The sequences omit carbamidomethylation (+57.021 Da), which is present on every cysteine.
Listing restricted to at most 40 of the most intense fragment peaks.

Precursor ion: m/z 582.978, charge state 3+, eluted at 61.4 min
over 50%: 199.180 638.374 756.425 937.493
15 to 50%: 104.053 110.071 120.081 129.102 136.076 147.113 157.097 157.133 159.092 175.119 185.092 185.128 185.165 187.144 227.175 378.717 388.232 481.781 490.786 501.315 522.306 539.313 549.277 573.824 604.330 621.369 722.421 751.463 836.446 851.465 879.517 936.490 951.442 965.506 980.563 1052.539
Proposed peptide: VHPTGGPITMPVGDQIK
Assignment confidence: tentative
Neutral mass: 1745.912 Da
Peak identities: 104.053 Imm-M, 110.071 Imm-H, 129.102 y1-H2O, 147.113 y1, 378.717 y7 2+, 549.277 b6, 756.425 y7
Likely interfering peptide: LSNETVSFIR (2+, m/z 583.31): 175.119 y1, 522.306 y4, 621.369 y5, 722.421 y6, 851.465 y7, 965.506 y8, 1052.539 y9

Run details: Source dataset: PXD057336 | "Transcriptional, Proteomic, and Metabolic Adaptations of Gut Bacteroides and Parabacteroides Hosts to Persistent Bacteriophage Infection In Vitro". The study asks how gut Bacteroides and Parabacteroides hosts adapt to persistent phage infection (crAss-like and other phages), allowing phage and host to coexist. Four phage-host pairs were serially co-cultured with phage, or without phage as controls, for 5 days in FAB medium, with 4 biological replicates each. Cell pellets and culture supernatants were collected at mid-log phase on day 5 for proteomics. Protease used: trypsin. Acquisition: HCD on Orbitrap Exploris 480.